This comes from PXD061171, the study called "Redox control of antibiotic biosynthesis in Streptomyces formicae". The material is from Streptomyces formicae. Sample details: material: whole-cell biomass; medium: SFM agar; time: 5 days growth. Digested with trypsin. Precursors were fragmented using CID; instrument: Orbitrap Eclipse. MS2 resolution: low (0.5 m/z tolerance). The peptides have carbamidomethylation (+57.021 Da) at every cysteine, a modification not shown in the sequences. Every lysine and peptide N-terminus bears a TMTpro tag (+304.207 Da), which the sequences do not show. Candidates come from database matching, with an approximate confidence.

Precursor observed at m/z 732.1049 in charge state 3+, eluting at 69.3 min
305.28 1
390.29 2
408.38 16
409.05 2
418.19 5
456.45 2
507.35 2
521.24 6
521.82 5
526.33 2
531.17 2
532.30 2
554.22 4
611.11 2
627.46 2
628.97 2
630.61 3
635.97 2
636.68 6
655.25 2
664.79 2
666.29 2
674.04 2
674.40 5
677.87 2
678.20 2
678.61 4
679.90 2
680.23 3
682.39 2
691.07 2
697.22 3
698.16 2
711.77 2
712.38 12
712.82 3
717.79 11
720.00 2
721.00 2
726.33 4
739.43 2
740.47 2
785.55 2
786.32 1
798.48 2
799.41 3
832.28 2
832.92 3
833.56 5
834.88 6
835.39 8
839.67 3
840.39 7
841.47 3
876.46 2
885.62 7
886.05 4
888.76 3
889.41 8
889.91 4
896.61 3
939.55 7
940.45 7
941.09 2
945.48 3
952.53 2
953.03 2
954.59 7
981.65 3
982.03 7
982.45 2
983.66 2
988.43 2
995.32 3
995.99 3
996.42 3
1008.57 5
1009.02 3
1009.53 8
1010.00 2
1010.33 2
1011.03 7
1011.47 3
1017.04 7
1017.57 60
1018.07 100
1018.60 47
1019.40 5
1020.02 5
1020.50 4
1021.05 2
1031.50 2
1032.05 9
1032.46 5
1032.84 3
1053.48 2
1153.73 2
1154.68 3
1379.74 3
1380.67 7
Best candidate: LLGARPETIVTGGVTHLR (confidence 90%)
Precursor error: +0.5 ppm
Share of listed intensity explained: 10%
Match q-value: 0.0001
Species: Streptomyces formicae
Measured neutral mass: 2193.293 Da
Residues the ladder does not order: L2-R5, P6-E7, T8-I9, G12-T15, H16-R18
Peaks accounted for:
408.38	b5++ or y3-NH3
939.55	y9
885.62	b15++
840.39	y8
418.19	b1
1379.74	y13
841.47	y8 isotope
798.48	b5-NH3
739.43	y7
1153.73	y11